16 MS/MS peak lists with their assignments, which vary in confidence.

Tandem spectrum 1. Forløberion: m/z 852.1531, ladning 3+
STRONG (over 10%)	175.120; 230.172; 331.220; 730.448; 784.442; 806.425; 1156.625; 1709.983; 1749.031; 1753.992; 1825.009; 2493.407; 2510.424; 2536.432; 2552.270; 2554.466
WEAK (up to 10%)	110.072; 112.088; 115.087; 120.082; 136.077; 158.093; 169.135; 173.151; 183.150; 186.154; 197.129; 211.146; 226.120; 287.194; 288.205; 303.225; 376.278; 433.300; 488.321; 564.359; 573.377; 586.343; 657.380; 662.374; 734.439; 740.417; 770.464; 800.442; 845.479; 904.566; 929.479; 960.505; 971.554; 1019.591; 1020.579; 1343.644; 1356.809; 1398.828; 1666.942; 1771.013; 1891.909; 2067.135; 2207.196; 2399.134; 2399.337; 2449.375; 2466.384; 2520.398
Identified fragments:
- y1 +R, 175.120
- y4 +LTV, 488.321
- y6 +LE, 730.448
- y7 +D, 845.479
- y8 +D, 960.505
- y10 +PV, 1156.625
- y15, 1749.031
- b1 +(+229.16)-T, 331.220
- b5, 806.425
- b10, 1398.828
- b13 +PVD, 1709.983
- b14 +D, 1825.009
- b16 +LE, 2067.135
- y1-NH3, 158.093
- y19-NH3, 2207.196
- a1, 303.225
- p, 2554.466
- immonium R-NH3, 112.088
- intact tag, 230.172
Top candidate: (+229.16)-TPQIDPILLRPVDDLELTVR and a sodium ion in place of a proton (+21.982 Da), position not fixed by the fragments
Certainty: low

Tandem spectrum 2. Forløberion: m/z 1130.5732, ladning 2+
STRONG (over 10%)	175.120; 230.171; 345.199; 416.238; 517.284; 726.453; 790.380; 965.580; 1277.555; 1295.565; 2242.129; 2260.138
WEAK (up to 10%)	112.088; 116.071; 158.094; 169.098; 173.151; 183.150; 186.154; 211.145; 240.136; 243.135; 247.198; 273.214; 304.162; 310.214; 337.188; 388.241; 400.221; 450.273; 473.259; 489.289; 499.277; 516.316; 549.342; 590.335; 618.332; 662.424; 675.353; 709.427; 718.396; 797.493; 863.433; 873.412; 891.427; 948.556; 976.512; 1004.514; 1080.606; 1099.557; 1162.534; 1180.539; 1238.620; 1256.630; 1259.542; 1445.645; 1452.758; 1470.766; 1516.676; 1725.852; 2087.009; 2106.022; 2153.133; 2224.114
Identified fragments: nothing assigned
Top candidate: no confident match

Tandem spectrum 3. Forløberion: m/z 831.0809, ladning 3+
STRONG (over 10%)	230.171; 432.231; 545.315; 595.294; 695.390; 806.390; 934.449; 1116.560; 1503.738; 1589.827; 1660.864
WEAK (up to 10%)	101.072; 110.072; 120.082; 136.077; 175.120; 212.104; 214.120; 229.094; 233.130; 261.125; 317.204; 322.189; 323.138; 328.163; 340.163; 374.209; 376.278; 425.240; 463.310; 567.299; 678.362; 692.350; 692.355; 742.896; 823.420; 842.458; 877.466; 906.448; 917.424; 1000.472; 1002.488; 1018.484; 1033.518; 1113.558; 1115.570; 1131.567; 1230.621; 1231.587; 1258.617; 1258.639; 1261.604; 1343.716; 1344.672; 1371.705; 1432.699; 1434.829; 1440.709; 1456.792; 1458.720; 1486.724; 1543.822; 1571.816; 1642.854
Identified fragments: nothing assigned
Top candidate: no peptide assigned

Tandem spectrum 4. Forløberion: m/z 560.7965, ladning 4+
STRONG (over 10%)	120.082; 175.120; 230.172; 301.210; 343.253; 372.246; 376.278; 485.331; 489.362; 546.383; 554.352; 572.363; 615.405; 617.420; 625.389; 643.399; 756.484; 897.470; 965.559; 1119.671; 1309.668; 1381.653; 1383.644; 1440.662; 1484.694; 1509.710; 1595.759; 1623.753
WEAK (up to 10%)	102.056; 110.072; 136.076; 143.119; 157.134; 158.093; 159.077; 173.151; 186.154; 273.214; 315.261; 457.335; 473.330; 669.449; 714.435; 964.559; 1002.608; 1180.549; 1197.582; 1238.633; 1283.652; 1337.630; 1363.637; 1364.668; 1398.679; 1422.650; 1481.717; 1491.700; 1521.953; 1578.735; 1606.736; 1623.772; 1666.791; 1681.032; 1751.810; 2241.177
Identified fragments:
- y1 +K(+229.16), 376.278
- y2 +I, 489.362
- y3 +G, 546.383
- y4 +A, 617.420
- y9, 1197.582
- y11 +GE, 1383.644
- y12 +T, 1484.694
- b1 +(+229.16)-A, 301.210
- b2 +A, 372.246
- b3 +I, 485.331
- b4 +S, 572.363
- b5 +A, 643.399
- b6 +L, 756.484
- b12, 1381.653
- b13 +Q, 1509.710
- b14 +N, 1623.753
- b16 +AG, 1751.810
- y5-NH3, 714.435
- y9-NH3, 1180.549
- b4-H2O, 554.352
- b5-H2O, 625.389
- b12-H2O, 1363.637
- b13-H2O, 1491.700
- b14-NH3, 1606.736
- a1, 273.214
- a3, 457.335
- a5, 615.405
- a13, 1481.717
- a14, 1595.759
- internal-SA, 159.077
- immonium E, 102.056
- intact tag, 230.172
Top candidate: (+229.16)-AAISALTGENADQNAGIK(+229.16) with a calcium ion in place of two protons (+37.947 Da); the site is not settled
Certainty: high

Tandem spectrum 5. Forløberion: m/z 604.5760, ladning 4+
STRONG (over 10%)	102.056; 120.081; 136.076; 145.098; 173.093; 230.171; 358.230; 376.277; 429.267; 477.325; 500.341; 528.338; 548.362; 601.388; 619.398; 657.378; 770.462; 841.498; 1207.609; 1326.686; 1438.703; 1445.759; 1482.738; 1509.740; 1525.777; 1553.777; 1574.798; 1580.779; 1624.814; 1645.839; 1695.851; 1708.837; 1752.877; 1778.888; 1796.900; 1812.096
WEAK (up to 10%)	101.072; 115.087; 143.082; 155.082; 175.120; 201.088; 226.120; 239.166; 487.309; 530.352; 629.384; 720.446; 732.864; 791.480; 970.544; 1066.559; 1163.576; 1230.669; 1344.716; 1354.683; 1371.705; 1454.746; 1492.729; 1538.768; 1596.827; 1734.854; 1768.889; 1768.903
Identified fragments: nothing assigned
Top candidate: unidentified

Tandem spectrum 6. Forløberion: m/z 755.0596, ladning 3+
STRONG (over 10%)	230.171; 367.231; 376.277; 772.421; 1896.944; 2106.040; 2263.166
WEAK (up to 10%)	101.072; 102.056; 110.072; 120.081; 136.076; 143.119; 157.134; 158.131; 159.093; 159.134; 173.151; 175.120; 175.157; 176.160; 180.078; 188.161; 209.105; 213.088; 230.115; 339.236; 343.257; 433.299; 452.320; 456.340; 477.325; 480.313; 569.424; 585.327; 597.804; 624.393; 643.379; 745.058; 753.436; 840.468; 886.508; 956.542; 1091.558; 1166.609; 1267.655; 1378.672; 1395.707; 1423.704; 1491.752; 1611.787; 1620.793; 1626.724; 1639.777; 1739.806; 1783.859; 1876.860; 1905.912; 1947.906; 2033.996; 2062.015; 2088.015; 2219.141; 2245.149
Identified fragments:
- y1 +K(+229.16), 376.277
- y2 +T, 477.325
- y3 +F, 624.393
- y4 +E, 753.436
- y5 +S, 840.468
- y10, 1378.672
- y11 +I, 1491.752
- y12 +E, 1620.793
- y13 +Y, 1783.859
- y14 +L, 1896.944
- b1 +(+229.16)-H, 367.231
- b2 +L, 480.313
- b3 +Y, 643.379
- b4 +E, 772.421
- b6 +IA, 956.542
- b8^2+ +SE(+21.98), 597.804
- b10 +TQ, 1423.704
- b12 +SE, 1639.777
- a1, 339.236
- a2, 452.320
- a10, 1395.707
- a12, 1611.787
- p, 2263.166
- immonium Q, 101.072
- immonium E, 102.056
- immonium H, 110.072
- immonium F, 120.081
- immonium Y, 136.076
- intact tag, 230.171
Top candidate: (+229.16)-HLYEIASETQSEFTK(+229.16) plus a sodium ion in place of a proton (+21.982 Da), site not determined
Certainty: high

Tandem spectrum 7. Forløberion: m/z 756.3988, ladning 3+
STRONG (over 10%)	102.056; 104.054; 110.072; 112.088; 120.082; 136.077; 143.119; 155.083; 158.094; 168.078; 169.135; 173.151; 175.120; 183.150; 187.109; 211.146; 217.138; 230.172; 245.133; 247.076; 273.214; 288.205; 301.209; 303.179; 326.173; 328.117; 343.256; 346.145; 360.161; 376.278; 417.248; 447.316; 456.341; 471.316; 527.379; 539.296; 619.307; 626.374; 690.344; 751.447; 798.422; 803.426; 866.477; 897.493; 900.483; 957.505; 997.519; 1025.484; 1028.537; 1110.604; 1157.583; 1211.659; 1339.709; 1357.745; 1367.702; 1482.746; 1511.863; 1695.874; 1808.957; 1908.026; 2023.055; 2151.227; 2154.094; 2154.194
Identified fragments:
- y1 +R, 175.120
- y2 +L, 288.205
- y3 +E, 417.248
- y5 +SD, 619.307
- y6 +A, 690.344
- y7 +I, 803.426
- y8 +P, 900.483
- y9 +G, 957.505
- y10 +A, 1028.537
- y11 +E, 1157.583
- y14 +PID, 1482.746
- y16 +GR, 1695.874
- y17 +L, 1808.957
- y18 +V, 1908.026
- y19 +D, 2023.055
- y20 +M, 2154.094
- b2 +IM, 245.133
- b3 +D, 360.161
- b10, 1110.604
- b13 +EAG, 1367.702
- y1-NH3, 158.094
- a2, 217.138
- a13, 1339.709
- internal-GP, 155.083
- internal-PI-CO, 183.150
- internal-PI, 211.146
- internal-MD, 247.076
- internal-PID, 326.173
- internal-MDV, 346.145
- immonium E, 102.056
- immonium M, 104.054
- immonium R-NH3, 112.088
Top candidate: IMDVLGRPIDEAGPIASDELR
Certainty: high

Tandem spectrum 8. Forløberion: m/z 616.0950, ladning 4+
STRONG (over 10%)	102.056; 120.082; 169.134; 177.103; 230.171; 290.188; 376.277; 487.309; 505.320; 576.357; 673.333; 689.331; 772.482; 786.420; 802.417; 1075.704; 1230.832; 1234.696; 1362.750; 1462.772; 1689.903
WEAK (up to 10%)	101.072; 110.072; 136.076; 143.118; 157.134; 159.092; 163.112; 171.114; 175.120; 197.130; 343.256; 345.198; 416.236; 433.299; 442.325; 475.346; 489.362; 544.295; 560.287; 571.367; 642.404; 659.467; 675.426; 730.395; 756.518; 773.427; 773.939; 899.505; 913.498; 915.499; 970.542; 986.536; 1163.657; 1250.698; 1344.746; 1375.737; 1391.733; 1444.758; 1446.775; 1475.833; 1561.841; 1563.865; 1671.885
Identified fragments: nothing assigned
Top candidate: no confident match

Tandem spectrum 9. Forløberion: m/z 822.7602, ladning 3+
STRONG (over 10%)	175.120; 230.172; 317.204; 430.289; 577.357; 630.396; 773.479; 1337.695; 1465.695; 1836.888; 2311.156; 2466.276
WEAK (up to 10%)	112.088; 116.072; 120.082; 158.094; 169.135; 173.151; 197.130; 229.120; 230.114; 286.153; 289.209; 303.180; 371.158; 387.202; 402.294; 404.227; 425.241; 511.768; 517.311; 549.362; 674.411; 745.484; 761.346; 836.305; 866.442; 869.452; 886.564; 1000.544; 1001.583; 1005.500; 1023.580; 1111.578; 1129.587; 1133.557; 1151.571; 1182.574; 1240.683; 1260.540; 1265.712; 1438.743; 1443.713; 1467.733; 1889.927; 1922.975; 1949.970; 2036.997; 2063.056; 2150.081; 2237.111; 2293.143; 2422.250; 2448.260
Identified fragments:
- y1 +R, 175.120
- y2 +Q, 303.180
- y3 +T, 404.227
- y4 +L, 517.311
- y5 +L, 630.396
- y9, 1000.544
- y10 +E, 1129.587
- y14, 1465.695
- y18, 1889.927
- y19 +F, 2036.997
- y20 +L, 2150.081
- b1 +(+229.16)-S, 317.204
- b2 +L, 430.289
- b3 +F, 577.357
- b4 +P, 674.411
- b5 +V, 773.479
- b6 +I, 886.564
- b7 +D, 1001.583
- b11, 1337.695
- b16, 1836.888
- b17 +L, 1949.970
- b18 +L, 2063.056
- y1-NH3, 158.094
- y2-NH3, 286.153
- y3-NH3, 387.202
- y10-H2O, 1111.578
- a1, 289.209
- a2, 402.294
- a3, 549.362
- a5, 745.484
- p, 2466.276
- internal-PV-CO, 169.135
- internal-PV, 197.130
- internal-ID, 229.120
- internal-TQ, 230.114
- internal-PSAD, 371.158
- internal-PVID, 425.241
- immonium R-NH3, 112.088
- immonium F, 120.082
- intact tag, 230.172
Top candidate: (+229.16)-SLFPVIDAAGDEPSADLLTQR, carrying a sodium ion in place of a proton (+21.982 Da) at an undetermined site
Certainty: low
Other possibilities: (+229.16)-SIFPVIDAAGDEPSADLLTQR, carrying a sodium ion in place of a proton (+21.982 Da) at an undetermined site (low)
I/L variants: identical fragment masses.

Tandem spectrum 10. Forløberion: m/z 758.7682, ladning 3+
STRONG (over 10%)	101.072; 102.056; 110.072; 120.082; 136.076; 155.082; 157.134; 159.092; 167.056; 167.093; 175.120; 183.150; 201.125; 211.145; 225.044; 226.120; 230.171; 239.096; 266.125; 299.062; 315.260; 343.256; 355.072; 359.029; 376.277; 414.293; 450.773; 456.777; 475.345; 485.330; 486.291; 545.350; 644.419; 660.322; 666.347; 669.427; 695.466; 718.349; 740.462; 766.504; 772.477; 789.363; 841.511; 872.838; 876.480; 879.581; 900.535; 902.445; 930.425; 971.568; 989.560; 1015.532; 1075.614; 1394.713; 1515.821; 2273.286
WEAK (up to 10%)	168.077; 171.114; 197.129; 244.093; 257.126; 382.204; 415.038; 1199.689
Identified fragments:
- y1 +K(+229.16), 376.277
- y2 +V, 475.345
- y3 +H(+57.02), 669.427
- y4 +A, 740.462
- y5 +T, 841.511
- y6^2+ +A, 456.777
- y7 +Y, 1075.614
- b1 +(+229.16)-I, 343.256
- b3 +TT, 545.350
- b4 +V, 644.419
- b5 +Q, 772.477
- b6 +Q, 900.535
- b7 +A, 971.568
- b9 +ID, 1199.689
- a1, 315.260
- immonium Q, 101.072
- immonium H, 110.072
- immonium Y, 136.076
- intact tag, 230.171
Top candidate: (+229.16)-ITTVQQAIDYATAH(+57.02)VK(+229.16)
Certainty: high

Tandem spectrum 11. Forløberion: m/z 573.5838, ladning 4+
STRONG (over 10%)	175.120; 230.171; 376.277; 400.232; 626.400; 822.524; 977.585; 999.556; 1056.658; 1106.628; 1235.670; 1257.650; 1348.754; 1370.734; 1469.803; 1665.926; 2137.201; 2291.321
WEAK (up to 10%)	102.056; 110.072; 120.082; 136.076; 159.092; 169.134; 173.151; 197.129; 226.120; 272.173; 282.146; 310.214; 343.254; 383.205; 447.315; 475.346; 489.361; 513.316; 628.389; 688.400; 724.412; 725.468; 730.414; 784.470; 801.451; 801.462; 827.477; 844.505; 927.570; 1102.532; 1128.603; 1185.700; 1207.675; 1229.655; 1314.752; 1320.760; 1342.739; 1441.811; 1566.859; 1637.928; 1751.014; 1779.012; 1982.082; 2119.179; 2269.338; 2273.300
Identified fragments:
- y1 +R, 175.120
- y3 +PQ, 400.232
- y4 +I, 513.316
- y5 +L, 626.400
- y6 +V, 725.468
- y7 +P, 822.524
- y10 +E(+21.98)IV, 1185.700
- y11 +E, 1314.752
- b5, 977.585
- b6 +E, 1106.628
- b7 +E(+21.98), 1257.650
- b8 +I, 1370.734
- b9 +V, 1469.803
- b10 +P, 1566.859
- b11 +V, 1665.926
- b12 +L, 1779.012
- y3-NH3, 383.205
- a7, 1229.655
- a8, 1342.739
- a9, 1441.811
- a11, 1637.928
- a12, 1751.014
- p, 2291.321
- internal-IVP, 310.214
- immonium E, 102.056
- immonium F, 120.082
- intact tag, 230.171
Top candidate: (+229.16)-AGK(+229.16)FDEEIVPVLIPQR with a sodium ion in place of a proton (+21.982 Da) (unlocalised)
Certainty: high

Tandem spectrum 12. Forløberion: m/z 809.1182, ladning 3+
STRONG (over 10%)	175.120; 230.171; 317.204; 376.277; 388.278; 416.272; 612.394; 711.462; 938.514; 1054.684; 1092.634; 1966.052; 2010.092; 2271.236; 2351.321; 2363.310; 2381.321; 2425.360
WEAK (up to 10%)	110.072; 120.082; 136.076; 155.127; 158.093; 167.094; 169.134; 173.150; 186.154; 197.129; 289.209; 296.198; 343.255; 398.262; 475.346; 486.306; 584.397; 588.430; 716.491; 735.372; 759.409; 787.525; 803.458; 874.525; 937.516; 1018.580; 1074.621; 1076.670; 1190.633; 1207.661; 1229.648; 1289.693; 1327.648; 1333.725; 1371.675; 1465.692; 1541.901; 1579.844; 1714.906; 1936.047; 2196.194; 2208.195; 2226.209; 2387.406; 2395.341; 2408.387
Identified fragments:
- y1 +K(+229.16), 376.277
- y2 +V, 475.346
- y3 +L, 588.430
- y4 +Q, 716.491
- y5 +A, 787.525
- y8 +PVA, 1054.684
- y9 +D(+37.95), 1207.661
- y14, 1714.906
- y17 +PVV, 2010.092
- b1 +(+229.16)-S, 317.204
- b2 +V, 416.272
- b4 +PV, 612.394
- b5 +V, 711.462
- b6 +Y, 874.525
- b8 +SG, 1018.580
- b11 +VTD(+37.95), 1371.675
- y9-NH3, 1190.633
- b2-H2O, 398.262
- a1, 289.209
- a2, 388.278
- a4, 584.397
- p, 2425.360
- internal-VPV, 296.198
- immonium Y, 136.076
- intact tag, 230.171
Top candidate: (+229.16)-SVPVVYSGVTDPVAAQLVK(+229.16) + a calcium ion in place of two protons (+37.947 Da) (site open)
Certainty: high

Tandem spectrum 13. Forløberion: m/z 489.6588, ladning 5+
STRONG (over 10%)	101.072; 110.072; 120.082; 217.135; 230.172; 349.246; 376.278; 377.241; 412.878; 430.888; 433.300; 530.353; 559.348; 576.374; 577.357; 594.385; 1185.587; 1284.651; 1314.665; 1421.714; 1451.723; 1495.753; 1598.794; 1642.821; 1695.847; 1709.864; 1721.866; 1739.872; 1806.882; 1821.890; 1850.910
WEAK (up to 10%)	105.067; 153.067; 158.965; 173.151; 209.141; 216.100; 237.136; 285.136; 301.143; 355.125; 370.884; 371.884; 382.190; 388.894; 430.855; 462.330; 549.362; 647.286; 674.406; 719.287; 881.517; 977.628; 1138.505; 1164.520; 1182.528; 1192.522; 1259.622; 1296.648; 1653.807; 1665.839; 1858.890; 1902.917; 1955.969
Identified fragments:
- y1 +K(+229.16), 376.278
- y2 +G, 433.300
- y3 +P, 530.353
- y5 +GS, 674.406
- y10, 1259.622
- y12 +HV, 1495.753
- y13 +F, 1642.821
- y14 +P, 1739.872
- b1 +(+229.16)-F, 377.241
- b3 +LS, 577.357
- y14-H2O, 1721.866
- y15-NH3, 1850.910
- b3-H2O, 559.348
- a1, 349.246
- a2, 462.330
- a3, 549.362
- internal-HV-CO, 209.141
- internal-SQ, 216.100
- internal-HV, 237.136
- internal-FH, 285.136
- internal-PFH, 382.190
- internal-PFHVAE(+37.95), 719.287
- immonium Q, 101.072
- immonium H, 110.072
- immonium F, 120.082
- intact tag, 230.172
Top candidate: (+229.16)-FLSQPFHVAEVFTGSPGK(+229.16), carrying a calcium ion in place of two protons (+37.947 Da) at an undetermined site
Certainty: high

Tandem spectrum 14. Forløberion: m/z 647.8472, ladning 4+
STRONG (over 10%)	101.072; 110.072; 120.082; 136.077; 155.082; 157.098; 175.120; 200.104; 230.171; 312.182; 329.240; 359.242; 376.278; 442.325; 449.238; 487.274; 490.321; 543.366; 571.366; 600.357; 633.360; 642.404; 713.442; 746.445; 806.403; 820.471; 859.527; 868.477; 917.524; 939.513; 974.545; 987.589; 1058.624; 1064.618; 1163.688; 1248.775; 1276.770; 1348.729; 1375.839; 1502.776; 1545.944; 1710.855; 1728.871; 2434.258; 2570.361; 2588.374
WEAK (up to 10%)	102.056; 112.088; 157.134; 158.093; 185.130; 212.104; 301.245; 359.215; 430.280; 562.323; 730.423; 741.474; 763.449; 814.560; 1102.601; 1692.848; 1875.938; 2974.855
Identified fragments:
- y1 +R, 175.120
- y3 +AL, 359.242
- y10, 1502.776
- y12 +PE, 1728.871
- y13 +F, 1875.938
- b1 +(+229.16)-E, 359.215
- b2 +Q, 487.274
- b3 +I, 600.357
- b4 +I, 713.442
- y1-NH3, 158.093
- y12-H2O, 1710.855
- p, 2588.374
- immonium Q, 101.072
- immonium E, 102.056
- immonium R-NH3, 112.088
- immonium F, 120.082
- immonium Y, 136.077
- intact tag, 230.171
Top candidate: (+229.16)-EQIIFPEIEYDK(+229.16)IDALR + a calcium ion in place of two protons (+37.947 Da) (site open)
Certainty: high

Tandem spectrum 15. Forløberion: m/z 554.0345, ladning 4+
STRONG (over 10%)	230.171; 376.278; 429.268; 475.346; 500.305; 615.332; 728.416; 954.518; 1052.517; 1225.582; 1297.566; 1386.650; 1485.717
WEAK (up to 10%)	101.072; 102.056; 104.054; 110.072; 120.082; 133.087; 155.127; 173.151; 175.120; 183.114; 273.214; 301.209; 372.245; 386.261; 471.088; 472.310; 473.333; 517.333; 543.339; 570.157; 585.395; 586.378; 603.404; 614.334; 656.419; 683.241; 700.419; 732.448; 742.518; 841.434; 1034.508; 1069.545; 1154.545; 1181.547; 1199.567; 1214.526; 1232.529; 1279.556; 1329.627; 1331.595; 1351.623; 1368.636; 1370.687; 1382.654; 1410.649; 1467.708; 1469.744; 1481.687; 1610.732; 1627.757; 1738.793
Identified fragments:
- y1 +K(+229.16), 376.278
- y2 +V, 475.346
- y3 +Q, 603.404
- y4 +E, 732.448
- y7 +D(+37.95)LA, 1069.545
- y9 +ME, 1329.627
- y10 +G, 1386.650
- y11 +V, 1485.717
- b1 +(+229.16)-A, 301.209
- b2 +A, 372.245
- b3 +G, 429.268
- b4 +A, 500.305
- b5 +D, 615.332
- b6 +I, 728.416
- b11, 1297.566
- b12 +L, 1410.649
- b13 +A, 1481.687
- b14 +E, 1610.732
- b15 +Q, 1738.793
- y3-H2O, 585.395
- y3-NH3, 586.378
- y7-NH3, 1052.517
- y10-H2O, 1368.636
- y11-H2O, 1467.708
- b11-H2O, 1279.556
- a1, 273.214
- a4, 472.310
- a6, 700.419
- a12, 1382.654
- internal-GMED(+37.95), 471.088
- immonium Q, 101.072
- immonium E, 102.056
- immonium M, 104.054
- intact tag, 230.171
Top candidate: (+229.16)-AAGADIVGMEDLAEQVK(+229.16) with a calcium ion in place of two protons (+37.947 Da) (unlocalised)
Certainty: high

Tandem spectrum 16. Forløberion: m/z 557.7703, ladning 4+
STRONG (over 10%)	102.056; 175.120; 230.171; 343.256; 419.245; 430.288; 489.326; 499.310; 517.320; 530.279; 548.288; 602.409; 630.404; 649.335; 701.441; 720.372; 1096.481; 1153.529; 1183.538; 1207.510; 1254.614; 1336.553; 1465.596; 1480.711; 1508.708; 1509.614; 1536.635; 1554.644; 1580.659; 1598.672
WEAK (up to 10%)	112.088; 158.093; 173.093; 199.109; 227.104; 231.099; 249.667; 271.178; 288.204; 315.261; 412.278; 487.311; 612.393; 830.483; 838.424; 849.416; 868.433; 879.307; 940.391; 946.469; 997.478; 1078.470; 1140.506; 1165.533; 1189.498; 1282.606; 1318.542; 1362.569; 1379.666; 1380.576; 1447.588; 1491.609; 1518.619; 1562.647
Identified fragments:
- y1 +R, 175.120
- y2 +I, 288.204
- y3 +M, 419.245
- y4 +E, 548.288
- y5 +T, 649.335
- y6 +A, 720.372
- y7 +E, 849.416
- y8 +P, 946.469
- y14, 1598.672
- b1 +(+229.16)-L, 343.256
- b2 +S, 430.288
- b3 +S, 517.320
- b4 +I, 630.404
- b5 +A, 701.441
- b6 +E, 830.483
- b7 +E(+37.95), 997.478
- b9 +EG, 1183.538
- b10 +V, 1282.606
- b11 +P, 1379.666
- b12 +E, 1508.708
- y1-NH3, 158.093
- y2-NH3, 271.178
- y4-H2O, 530.279
- y12-H2O, 1380.576
- y13-H2O, 1509.614
- y14-H2O, 1580.659
- b2-H2O, 412.278
- b3-H2O, 499.310
- b4-H2O, 612.393
- b9-H2O, 1165.533
- a1, 315.261
- a3, 489.326
- a4, 602.409
- a10, 1254.614
- a12, 1480.711
- internal-AT, 173.093
- internal-PE-CO, 199.109
- internal-PE, 227.104
- internal-TE, 231.099
- immonium E, 102.056
- immonium R-NH3, 112.088
- intact tag, 230.171
Top candidate: (+229.16)-LSSIAEEEGVPEATEMIR plus a calcium ion in place of two protons (+37.947 Da), site not determined
Certainty: high

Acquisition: This sample is of Cupriavidus necator H16 origin. Digested with trypsin. The instrument in this experiment was Q Exactive. Processing: isotope clusters collapsed and converted to charge 1; other peaks left as measured.